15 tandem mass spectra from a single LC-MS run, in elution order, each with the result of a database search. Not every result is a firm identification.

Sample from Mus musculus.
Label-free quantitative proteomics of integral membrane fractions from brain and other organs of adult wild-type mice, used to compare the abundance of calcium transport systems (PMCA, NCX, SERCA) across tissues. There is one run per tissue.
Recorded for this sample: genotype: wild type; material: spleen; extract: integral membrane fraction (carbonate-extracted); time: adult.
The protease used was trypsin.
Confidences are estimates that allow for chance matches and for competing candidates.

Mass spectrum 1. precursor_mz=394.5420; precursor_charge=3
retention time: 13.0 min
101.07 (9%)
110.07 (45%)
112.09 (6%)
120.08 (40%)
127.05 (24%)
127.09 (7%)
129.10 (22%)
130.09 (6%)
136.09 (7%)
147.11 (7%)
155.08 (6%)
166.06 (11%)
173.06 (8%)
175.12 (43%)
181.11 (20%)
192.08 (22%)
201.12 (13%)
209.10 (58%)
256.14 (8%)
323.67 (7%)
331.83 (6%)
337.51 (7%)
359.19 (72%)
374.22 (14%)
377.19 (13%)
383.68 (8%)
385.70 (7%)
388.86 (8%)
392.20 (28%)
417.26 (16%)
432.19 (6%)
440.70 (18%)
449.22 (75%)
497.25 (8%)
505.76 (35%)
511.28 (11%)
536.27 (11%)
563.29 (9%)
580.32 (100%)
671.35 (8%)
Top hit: RALSS[Formyl]QHQAR
Probability: 0.10
Next best: RALS[Formyl]SQHQAR, 0.10; [Formyl]-RALSSQHQAR, 0.05
The site of the modification is ambiguous.
Peak annotations (top candidate):
101.07 immonium Q
110.07 immonium H
112.09 immonium R-NH3
175.12 y1
256.14 y4 2+
374.22 y3
388.86 parent-NH3 3+
511.28 y4
671.35 b6

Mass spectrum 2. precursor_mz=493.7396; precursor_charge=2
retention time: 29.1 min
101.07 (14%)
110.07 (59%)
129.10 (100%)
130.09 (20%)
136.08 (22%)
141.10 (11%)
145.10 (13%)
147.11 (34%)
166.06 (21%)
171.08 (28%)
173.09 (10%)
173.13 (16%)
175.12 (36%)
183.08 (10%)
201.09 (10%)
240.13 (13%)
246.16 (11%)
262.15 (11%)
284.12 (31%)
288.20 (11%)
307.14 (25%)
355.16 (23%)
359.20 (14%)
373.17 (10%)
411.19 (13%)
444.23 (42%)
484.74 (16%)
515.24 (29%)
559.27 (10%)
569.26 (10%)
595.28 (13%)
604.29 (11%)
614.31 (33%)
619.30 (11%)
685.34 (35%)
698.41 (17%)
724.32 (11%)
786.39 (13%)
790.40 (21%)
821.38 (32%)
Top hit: [Formyl]-TATAVAHC[Carbamidomethyl]K
Probability: 0.85
Next best: none in contention
Elemental formula: C40H67N13O14S; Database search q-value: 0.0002; Organism: Mus musculus
Peak annotations:
110.07 immonium H
129.10 y1-H2O
130.09 y1-NH3
147.11 y1
173.09 a2
183.08 b2-H2O
201.09 b2
284.12 b3-H2O
307.14 y2
355.16 b4-H2O
373.17 b4
515.24 y4
614.31 y5
685.34 y6
786.39 y7

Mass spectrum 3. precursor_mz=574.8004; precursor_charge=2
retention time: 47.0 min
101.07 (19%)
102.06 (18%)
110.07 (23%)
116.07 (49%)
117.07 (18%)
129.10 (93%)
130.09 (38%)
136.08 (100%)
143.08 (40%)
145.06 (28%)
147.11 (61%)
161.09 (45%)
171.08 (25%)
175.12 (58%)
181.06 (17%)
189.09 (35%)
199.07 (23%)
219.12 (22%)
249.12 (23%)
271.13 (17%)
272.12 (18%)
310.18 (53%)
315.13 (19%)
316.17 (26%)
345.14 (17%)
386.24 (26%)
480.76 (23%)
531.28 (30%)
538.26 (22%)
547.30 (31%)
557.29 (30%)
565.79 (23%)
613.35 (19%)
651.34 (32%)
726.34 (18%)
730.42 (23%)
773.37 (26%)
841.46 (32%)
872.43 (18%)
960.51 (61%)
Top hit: STTT[Formyl]GHLIYK
Probability: 0.85
Next best: none in contention
Elemental formula: C51H81N13O17; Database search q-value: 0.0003
Peak annotations:
110.07 immonium H
129.10 y1-H2O
130.09 y1-NH3
136.08 immonium Y
147.11 y1
161.09 a2
171.08 b2-H2O
189.09 b2
272.12 b3-H2O
310.18 y2
480.76 y8 2+
565.79 parent-H2O 2+
726.34 b7
730.42 y6
841.46 y7-H2O
960.51 y8

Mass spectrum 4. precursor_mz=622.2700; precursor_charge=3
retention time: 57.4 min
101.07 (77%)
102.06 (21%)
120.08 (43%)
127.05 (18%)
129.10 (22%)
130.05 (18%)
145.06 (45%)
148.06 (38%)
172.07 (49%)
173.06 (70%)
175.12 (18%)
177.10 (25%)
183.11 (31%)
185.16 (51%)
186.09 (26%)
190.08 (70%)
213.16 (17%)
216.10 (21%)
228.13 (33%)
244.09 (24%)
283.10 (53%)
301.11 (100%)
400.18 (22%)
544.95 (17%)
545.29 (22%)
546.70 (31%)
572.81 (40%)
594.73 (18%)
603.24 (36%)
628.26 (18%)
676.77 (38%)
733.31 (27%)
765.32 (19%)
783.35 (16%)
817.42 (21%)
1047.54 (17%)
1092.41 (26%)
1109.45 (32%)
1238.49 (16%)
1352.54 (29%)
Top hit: DGQVINETS[Formyl]QHHDDLE
Probability: 0.55
Next best: DGQVINET[Formyl]SQHHDDLE, 0.30
The site of the modification is ambiguous.
Organism: Mus musculus
Peak annotations (top candidate):
101.07 immonium Q
102.06 immonium E
130.05 y1-H2O
145.06 a2
148.06 y1
173.06 b2
185.16 int. VI-CO
186.09 int. GQ
213.16 int. VI
216.10 int. NE-CO
228.13 int. QV
244.09 int. NE
283.10 b3-H2O
301.11 b3
400.18 b4
628.26 y5
676.77 y11 2+
733.31 y12 2+
765.32 y6
1109.45 y9
1238.49 y10
1352.54 y11

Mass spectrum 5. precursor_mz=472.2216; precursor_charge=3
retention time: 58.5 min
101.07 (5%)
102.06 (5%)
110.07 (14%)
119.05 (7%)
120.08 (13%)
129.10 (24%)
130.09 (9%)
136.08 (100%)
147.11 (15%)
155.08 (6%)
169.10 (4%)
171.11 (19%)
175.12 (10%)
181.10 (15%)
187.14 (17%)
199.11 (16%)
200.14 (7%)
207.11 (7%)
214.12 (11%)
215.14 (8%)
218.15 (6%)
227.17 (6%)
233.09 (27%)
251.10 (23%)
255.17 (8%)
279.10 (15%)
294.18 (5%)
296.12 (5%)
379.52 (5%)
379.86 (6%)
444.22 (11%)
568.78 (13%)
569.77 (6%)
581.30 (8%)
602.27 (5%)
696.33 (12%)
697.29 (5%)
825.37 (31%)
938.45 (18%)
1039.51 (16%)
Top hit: YDPTIEDS[Formyl]YRK
Probability: 0.85
Next best: none in contention
Elemental formula: C62H91N15O23; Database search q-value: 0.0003
Peak annotations:
102.06 immonium E
129.10 y1-H2O
130.09 y1-NH3
136.08 immonium Y
147.11 y1
171.11 int. PT-CO
181.10 int. PT-H2O
187.14 int. TI-CO
199.11 int. PT
215.14 int. TI
251.10 a2
279.10 b2
379.52 y9 3+
379.86 y9 3+ iso1
568.78 y9 2+
581.30 y4
696.33 y5
825.37 y6
938.45 y7
1039.51 y8

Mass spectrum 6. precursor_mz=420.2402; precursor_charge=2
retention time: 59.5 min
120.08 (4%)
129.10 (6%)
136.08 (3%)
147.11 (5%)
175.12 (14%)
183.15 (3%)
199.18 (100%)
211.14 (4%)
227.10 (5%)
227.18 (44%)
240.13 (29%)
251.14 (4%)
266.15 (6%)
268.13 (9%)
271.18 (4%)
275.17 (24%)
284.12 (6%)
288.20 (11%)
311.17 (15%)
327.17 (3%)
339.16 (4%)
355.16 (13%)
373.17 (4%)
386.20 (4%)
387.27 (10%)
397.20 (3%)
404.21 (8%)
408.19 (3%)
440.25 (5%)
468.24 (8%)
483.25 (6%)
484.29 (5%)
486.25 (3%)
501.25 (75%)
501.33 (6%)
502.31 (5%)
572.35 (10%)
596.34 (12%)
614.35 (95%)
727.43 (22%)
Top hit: GN[Ammonia-loss]LANVIR
Probability: 0.40
Next best: none in contention
Peak annotations:
175.12 y1
240.13 a3
268.13 b3
271.18 y2-NH3
288.20 y2
311.17 a4
339.16 b4
387.27 y3
484.29 y4-NH3
572.35 y5

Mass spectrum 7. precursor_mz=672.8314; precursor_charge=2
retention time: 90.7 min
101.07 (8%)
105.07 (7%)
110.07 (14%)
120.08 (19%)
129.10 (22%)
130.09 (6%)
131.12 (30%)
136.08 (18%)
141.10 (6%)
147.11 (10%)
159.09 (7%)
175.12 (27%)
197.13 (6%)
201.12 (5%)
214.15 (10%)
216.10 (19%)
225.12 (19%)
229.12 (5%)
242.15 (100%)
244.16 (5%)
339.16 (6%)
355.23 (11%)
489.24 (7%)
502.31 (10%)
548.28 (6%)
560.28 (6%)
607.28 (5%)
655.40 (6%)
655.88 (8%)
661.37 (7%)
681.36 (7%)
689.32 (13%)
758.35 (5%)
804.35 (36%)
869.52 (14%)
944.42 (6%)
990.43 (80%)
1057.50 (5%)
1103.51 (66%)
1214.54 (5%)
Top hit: LQIWDT[Formyl]AGQER
Probability: 0.75
Next best: LQLWDT[Formyl]AGQER, 0.15
Leucine and isoleucine cannot be told apart here.
Peak annotations (top candidate):
101.07 immonium Q
159.09 immonium W
175.12 y1
214.15 a2
225.12 b2-NH3
242.15 b2
355.23 b3
489.24 y4
560.28 y5
607.28 y10-H2O 2+
689.32 y6
804.35 y7
990.43 y8
1103.51 y9
1214.54 y10-NH3

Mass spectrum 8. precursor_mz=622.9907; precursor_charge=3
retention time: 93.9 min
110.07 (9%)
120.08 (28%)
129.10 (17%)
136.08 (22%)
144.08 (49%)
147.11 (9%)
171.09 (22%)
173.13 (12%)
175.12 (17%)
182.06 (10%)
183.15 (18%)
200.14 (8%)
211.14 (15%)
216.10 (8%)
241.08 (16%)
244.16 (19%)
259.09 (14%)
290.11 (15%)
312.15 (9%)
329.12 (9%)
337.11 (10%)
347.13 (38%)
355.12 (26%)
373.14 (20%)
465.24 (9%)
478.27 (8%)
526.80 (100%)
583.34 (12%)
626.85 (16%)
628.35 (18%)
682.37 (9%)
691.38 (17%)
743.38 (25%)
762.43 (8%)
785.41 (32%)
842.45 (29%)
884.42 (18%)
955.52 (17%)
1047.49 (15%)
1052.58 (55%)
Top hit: [Formyl]-ETNLESLPLVDTHSKR
Probability: 0.85
Next best: none in contention
Elemental formula: C79H131N23O29; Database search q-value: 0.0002; Organism: Mus musculus
Peak annotations:
110.07 immonium H
175.12 y1
183.15 int. LP-CO
211.14 int. LP
216.10 int. TN
241.08 b2-H2O
259.09 b2
355.12 b3-H2O
373.14 b3
478.27 y8 2+
526.80 y9 2+
583.34 y10 2+
626.85 y11 2+
628.35 y5
682.37 y12-H2O 2+
691.38 y12 2+
743.38 y6
842.45 y7
1052.58 y9

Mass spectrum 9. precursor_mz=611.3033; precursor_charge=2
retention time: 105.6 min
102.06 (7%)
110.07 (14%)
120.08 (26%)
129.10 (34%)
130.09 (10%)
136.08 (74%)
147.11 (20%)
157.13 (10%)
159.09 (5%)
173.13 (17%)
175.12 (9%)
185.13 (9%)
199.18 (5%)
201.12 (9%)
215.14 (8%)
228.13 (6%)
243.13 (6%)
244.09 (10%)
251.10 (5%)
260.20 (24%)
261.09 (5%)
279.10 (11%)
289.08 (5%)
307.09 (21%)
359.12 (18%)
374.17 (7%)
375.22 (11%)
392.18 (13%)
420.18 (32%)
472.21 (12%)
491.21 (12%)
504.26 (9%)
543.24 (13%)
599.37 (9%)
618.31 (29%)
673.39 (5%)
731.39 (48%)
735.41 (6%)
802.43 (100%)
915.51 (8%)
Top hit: [Formyl]-DYIALNEDLK
Probability: 0.65
Next best: [Formyl]-DYLALNEDLK, 0.15
Leucine and isoleucine cannot be told apart here.
Peak annotations (top candidate):
102.06 immonium E
129.10 y1-H2O
130.09 y1-NH3
136.08 immonium Y
147.11 y1
157.13 int. IA-CO
185.13 int. IA
228.13 int. LN
244.09 int. NE
260.20 y2
279.10 a2
289.08 b2-H2O
307.09 b2
359.12 int. NED
375.22 y3
392.18 a3
420.18 b3
472.21 int. LNED
491.21 b4
504.26 y4
618.31 y5
731.39 y6
802.43 y7
915.51 y8

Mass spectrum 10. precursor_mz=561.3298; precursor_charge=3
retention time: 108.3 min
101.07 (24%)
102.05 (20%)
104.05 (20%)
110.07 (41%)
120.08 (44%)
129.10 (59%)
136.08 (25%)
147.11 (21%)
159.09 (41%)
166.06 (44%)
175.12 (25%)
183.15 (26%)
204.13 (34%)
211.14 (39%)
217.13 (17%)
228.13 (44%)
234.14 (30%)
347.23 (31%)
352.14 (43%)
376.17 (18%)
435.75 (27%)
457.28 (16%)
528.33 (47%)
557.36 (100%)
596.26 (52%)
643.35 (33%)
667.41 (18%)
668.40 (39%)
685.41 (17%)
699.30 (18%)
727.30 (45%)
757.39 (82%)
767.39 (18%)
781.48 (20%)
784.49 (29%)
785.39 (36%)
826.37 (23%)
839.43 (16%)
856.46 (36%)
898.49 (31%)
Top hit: K[Formyl]KELEEIVQPIISK
Probability: 0.45
Next best: KK[Formyl]ELEEIVQPIISK, 0.30; [Formyl]-KKELEEIVQPIISK, 0.15
The site of the modification is ambiguous.
Organism: Mus musculus
Peak annotations (top candidate):
101.07 immonium Q
102.05 immonium E
129.10 a1
147.11 y1
234.14 y2
347.23 y3
557.36 y5
667.41 y6-H2O
668.40 y6-NH3
685.41 y6
767.39 b6-H2O
784.49 y7
785.39 b6
898.49 b7

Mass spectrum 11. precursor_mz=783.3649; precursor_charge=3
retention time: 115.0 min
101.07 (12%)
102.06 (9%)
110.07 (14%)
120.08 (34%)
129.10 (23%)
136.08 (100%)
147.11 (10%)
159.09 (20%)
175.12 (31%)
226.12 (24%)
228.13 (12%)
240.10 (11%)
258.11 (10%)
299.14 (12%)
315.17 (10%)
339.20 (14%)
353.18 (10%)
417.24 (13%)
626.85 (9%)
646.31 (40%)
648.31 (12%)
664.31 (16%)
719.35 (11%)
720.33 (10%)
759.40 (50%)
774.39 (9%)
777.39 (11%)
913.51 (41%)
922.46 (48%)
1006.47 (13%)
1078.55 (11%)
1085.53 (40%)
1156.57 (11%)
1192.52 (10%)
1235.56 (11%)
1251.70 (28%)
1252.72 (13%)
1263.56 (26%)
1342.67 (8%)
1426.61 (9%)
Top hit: SREYQLNDS[Formyl]AAYYLNDLER
Probability: 0.85
Next best: none in contention
Elemental formula: C101H150N28O37; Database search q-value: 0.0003; Organism: Mus musculus
Peak annotations:
101.07 immonium Q
102.06 immonium E
136.08 immonium Y
175.12 y1
228.13 int. LN
240.10 int. S[Formyl]AA-H2O
258.11 int. S[Formyl]AA
417.24 y3
646.31 y5
664.31 b5
720.33 y12-H2O 2+
759.40 y6
777.39 b6
922.46 y7
1006.47 b8
1085.53 y8
1156.57 y9
1192.52 b10
1235.56 a11
1263.56 b11
1426.61 b12

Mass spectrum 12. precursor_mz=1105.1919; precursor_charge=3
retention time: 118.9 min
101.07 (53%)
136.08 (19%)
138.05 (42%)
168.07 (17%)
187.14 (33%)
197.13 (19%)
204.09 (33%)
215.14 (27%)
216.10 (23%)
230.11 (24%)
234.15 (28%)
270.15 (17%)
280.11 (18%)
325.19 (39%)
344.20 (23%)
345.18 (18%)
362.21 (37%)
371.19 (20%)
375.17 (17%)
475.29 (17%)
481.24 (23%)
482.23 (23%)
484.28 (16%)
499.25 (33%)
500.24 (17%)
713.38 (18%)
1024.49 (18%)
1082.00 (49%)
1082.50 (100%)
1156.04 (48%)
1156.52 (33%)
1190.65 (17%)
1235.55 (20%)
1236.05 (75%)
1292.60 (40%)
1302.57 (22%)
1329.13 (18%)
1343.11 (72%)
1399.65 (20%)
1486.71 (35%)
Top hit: ITQSSLTIC[Carbamidomethyl]FPEYTGANKYDEAAS[Formyl]YIQSK
Probability: 0.35
Next best: none in contention
Peak annotations:
101.07 immonium Q
136.08 immonium Y
187.14 a2
197.13 b2-H2O
215.14 b2
230.11 int. TGA
234.15 y2
325.19 b3-H2O
344.20 y3-H2O
345.18 y3-NH3
362.21 y3
375.17 int. TIC[Carbamidomethyl]
475.29 y4
499.25 b5-H2O
713.38 b7-H2O
1024.49 y9
1082.00 y19 2+
1082.50 y19 2+ iso1
1235.55 y21 2+

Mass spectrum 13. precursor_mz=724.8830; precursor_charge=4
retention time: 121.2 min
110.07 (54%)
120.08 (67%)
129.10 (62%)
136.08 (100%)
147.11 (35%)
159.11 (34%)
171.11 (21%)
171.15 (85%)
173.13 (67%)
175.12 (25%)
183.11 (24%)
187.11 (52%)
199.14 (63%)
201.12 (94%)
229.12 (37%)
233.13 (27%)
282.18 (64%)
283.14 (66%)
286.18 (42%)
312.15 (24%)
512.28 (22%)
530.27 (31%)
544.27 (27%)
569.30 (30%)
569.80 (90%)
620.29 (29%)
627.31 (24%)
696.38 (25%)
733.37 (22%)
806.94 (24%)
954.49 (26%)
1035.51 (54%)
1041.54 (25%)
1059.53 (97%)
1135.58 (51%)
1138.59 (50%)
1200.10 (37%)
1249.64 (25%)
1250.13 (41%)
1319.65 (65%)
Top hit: ISVVVETVYTHVLHPYPTQITQS[Formyl]EK
Probability: 0.25
Next best: ISVVVETVYTHVLHPYPTQIT[Formyl]QSEK, 0.15
The site of the modification is ambiguous.
Peak annotations (top candidate):
110.07 immonium H
129.10 y1-H2O
136.08 immonium Y
147.11 y1
159.11 int. SV-CO
171.15 int. VV-CO
173.13 a2
183.11 b2-H2O
187.11 int. SV
199.14 int. VV
201.12 b2
229.12 int. VE
282.18 b3-H2O
286.18 int. SVV
530.27 y9 2+
620.29 y5
733.37 y6
1035.51 y17 2+
1059.53 y9
1135.58 y19 2+
1200.10 y20 2+
1249.64 y21 2+
1319.65 y11

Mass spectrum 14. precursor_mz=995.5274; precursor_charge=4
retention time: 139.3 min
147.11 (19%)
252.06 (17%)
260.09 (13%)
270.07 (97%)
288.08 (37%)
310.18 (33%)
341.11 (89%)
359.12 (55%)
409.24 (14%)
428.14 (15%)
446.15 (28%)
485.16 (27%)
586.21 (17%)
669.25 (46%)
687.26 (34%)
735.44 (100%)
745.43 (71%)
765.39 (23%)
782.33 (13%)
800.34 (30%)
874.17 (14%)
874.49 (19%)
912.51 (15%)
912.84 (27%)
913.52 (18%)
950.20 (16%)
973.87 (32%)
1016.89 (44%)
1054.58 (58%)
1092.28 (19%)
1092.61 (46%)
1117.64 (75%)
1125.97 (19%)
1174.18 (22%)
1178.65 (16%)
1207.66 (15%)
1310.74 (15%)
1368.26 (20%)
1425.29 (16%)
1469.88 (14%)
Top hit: [Formyl]-DGSASGTTLLEALDC[Carbamidomethyl]ILPPTRPTDKPLRLPLQDVYK
Probability: 0.40
Next best: none in contention
Peak annotations:
147.11 y1
260.09 a3
270.07 b3-H2O
288.08 b3
310.18 y2
341.11 b4-H2O
359.12 b4
409.24 y3
428.14 b5-H2O
446.15 b5
485.16 b6-H2O
586.21 b7-H2O
687.26 b8-H2O
735.44 y12 2+
745.43 y19 3+
800.34 b9-H2O
874.17 y22 3+
912.51 y23 3+
912.84 y23 3+ iso1
950.20 y24 3+
973.87 y25 3+
1016.89 y26 3+
1054.58 y27 3+
1092.28 y28 3+
1092.61 y28 3+ iso1
1117.64 y19 2+
1125.97 y29 3+
1174.18 y20 2+
1178.65 y31 3+
1207.66 y32 3+
1310.74 y22 2+
1368.26 y23 2+
1469.88 y12

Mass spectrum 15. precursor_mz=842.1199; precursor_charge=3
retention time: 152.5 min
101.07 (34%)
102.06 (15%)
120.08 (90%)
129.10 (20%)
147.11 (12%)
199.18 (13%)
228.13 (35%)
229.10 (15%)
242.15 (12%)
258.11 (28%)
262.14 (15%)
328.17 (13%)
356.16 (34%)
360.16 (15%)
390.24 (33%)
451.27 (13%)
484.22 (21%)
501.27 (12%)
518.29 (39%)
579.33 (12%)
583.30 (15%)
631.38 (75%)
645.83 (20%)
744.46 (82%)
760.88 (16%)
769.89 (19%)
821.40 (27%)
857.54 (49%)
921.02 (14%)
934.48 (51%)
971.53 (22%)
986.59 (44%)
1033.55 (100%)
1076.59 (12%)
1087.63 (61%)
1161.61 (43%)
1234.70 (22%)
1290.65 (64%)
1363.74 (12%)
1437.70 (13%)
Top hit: C[Pyro-carbamidomethyl]IVQVTHLVQEFTEIIIQKDK
Probability: 0.70
Next best: none in contention
Peak annotations:
101.07 immonium Q
102.06 immonium E
120.08 immonium F
129.10 y1-H2O
147.11 y1
228.13 int. VQ
229.10 a2
242.15 int. IQ
258.11 int. QE
262.14 y2
328.17 a3
356.16 b3
390.24 y3
451.27 int. VTHL
484.22 b4
501.27 y4-NH3
518.29 y4
583.30 b5
631.38 y5
645.83 b11 2+
744.46 y6
760.88 b13-H2O 2+
769.89 b13 2+
821.40 b7
857.54 y7
921.02 y15 2+
934.48 b8
971.53 y16 2+
986.59 y8
1033.55 b9
1076.59 y18-NH3 2+
1087.63 y9
1161.61 b10
1234.70 y10
1290.65 b11
1363.74 y11
1437.70 b12